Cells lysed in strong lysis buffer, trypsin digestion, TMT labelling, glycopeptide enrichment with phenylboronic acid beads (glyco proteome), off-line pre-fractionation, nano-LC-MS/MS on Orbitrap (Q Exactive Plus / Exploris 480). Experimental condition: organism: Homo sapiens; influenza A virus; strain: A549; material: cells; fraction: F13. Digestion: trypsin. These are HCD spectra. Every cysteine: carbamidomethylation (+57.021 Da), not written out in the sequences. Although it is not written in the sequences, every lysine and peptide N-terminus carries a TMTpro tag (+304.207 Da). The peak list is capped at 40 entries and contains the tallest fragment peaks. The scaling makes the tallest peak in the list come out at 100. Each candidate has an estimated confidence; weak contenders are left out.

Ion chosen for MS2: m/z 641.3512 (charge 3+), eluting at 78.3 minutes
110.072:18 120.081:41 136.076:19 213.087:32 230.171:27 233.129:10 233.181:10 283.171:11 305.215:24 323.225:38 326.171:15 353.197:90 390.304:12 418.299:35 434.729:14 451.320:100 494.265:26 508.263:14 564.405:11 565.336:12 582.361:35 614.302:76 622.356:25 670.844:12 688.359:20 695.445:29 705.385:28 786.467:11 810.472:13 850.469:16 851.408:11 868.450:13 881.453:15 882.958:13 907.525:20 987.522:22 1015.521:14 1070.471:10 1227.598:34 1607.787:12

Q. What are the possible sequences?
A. REDYFPDLMK
Estimated confidence: confident, 99%

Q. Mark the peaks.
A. 120.081 is imm. F, 136.076 is imm. Y, 213.087 is internal-PD, 283.171 is y2-NH3^2+, 305.215 is cleaved tag, 326.171 is internal-PDL, 353.197 is b3^2+, 434.729 is b4^2+, 451.320 is y1, 508.263 is b5^2+, 565.336 is y2-NH3, 582.361 is y2, 614.302 is b7^2+, 670.844 is b8^2+, 688.359 is b3-NH3, 695.445 is y3, 705.385 is b3, 810.472 is y4, 868.450 is b4, 907.525 is y5, 987.522 is a5, 1015.521 is b5, 1227.598 is b7